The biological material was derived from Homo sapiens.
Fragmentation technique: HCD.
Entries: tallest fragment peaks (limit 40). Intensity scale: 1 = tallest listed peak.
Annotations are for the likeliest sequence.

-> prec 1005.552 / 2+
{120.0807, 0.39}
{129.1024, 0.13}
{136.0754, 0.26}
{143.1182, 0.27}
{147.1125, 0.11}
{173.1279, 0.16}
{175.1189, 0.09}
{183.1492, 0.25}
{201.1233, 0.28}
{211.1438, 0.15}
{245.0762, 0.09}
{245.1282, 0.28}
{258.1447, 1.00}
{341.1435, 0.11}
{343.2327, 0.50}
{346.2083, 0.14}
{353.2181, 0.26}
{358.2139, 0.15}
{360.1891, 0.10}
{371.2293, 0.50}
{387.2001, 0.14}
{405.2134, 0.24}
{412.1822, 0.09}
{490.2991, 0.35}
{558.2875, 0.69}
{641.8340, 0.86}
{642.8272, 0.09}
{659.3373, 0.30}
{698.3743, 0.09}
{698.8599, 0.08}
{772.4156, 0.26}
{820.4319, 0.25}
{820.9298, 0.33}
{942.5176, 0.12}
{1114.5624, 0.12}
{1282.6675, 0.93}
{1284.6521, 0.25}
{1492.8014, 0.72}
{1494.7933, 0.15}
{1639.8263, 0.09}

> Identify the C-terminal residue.
Lysine, symbol K.

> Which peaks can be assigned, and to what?
y1 +K 147.11 | y3 +AQ 346.21 | y5 +PD 558.29 | y6 +T 659.34 | y7 +L 772.42 | y9 +GL 942.52 | y11 +GD 1114.56 | y13 +PA 1282.67 | y13^2+ 641.83 | y14^2+ +L 698.37 | y15 +P 1492.80 | y16^2+ +F 820.43 | b2 +SL 201.12 | b3 +G 258.14 | b4 +I 371.23 | y1-18 129.10 | b4-18 353.22 | a2 173.13 | a4 343.23 | int. PL-28 183.15 | int. PL 211.14 | int. FP 245.13 | int. PAGD 341.14 | int. IFP 358.21 | int. PDAQ 412.18 | imm F 120.08 | y16^2+ iso1 820.93

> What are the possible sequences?
SLGIFPLPAGDGLLTPDAQK, very high, 99%

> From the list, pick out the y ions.
y1, y3, y5, y6, y7, y9, y11, y13, y14, y15 and y16.